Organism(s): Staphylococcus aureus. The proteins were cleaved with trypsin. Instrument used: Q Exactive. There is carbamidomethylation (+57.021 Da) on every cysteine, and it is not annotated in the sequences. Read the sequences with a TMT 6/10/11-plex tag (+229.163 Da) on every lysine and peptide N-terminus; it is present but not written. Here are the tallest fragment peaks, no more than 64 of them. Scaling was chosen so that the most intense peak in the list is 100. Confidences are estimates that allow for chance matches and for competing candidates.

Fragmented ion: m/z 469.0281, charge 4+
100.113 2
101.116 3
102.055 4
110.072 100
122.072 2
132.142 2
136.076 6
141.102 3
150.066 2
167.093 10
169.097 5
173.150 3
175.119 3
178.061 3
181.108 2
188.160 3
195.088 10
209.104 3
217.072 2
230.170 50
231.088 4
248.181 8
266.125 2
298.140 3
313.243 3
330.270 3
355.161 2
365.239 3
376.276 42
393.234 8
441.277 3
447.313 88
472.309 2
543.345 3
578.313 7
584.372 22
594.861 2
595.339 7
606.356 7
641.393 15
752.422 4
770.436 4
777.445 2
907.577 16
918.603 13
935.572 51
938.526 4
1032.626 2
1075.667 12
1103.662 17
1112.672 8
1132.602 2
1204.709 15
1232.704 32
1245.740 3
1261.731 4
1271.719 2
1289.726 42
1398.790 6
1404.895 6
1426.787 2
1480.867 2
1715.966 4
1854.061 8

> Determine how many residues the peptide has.
Peptide length = 11 residues.

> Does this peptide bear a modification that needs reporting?
No reportable modification.

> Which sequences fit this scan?
YANKPAEGHAK - 99%

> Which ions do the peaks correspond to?
Imm-E (102.055) | Imm-H (110.072) | Imm-Y (136.076) | int PA-CO (141.102) | int GH-CO (167.093) | int PA (169.097) | int HA-CO (181.108) | int GH (195.088) | int HA (209.104) | tag ion (230.170) | int GHA (266.125) | int PAE (298.140) | int PAEG (355.161) | a1 (365.239) | y1 (376.276) | b1 (393.234) | y2 (447.313) | int NK (472.309) | int ANK (543.345) | b3 (578.313) | y3 (584.372) | y4 (641.393) | y5-H2O (752.422) | y5 (770.436) | a4 (907.577) | b4 (935.572) | y7 (938.526) | b5 (1032.626) | a6 (1075.667) | b6 (1103.662) | a7 (1204.709) | b7 (1232.704) | a8 (1261.731) | b8-H2O (1271.719) | b8 (1289.726) | a9 (1398.790) | b9 (1426.787) | y10 (1480.867)

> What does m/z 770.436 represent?
The ion y5 accounts for m/z 770.436: the last 5 residues (EGHAK), charge 1+.

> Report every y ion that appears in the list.
y1, y2, y3, y4, y5, y7 and y10.

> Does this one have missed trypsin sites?
Zero missed sites.

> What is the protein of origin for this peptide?
Large ribosomal subunit protein uL3 (rplC, P60448), residues 68 to 78.